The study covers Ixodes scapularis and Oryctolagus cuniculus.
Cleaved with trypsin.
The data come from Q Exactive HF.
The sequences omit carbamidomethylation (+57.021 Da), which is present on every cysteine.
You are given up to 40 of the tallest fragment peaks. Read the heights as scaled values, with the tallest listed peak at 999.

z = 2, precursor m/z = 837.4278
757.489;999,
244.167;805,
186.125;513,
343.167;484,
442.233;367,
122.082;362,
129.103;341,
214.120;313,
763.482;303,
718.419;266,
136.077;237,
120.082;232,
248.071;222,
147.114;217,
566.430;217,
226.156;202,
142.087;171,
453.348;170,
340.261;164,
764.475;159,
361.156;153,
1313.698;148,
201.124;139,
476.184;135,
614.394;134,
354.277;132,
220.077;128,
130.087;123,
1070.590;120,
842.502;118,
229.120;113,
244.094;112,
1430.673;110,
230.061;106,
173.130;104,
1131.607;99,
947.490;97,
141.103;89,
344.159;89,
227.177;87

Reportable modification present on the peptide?
Negative.

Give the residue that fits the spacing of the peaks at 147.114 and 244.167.
Between the peaks lies a gap of 97.053, matching proline (P), for which the residue mass is 97.053.

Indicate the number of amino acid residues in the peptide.
Length: 15 residues.

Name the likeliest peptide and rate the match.
CSIDQDIDIGSLIPK [very high, 99%]

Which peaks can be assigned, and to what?
129.103 y1-H2O, 130.087 y1-NH3, 147.114 y1, 220.077 a2, 226.156 y2-H2O, 230.061 b2-H2O, 244.167 y2, 248.071 b2, 361.156 b3, 476.184 b4, 614.394 y6, 842.502 y8, 1313.698 y12

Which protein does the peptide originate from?
Carbonic anhydrase (A0A4D5S4R9, Ixodes scapularis), residues 228 to 242; the same sequence is also encoded elsewhere (other genes: 1).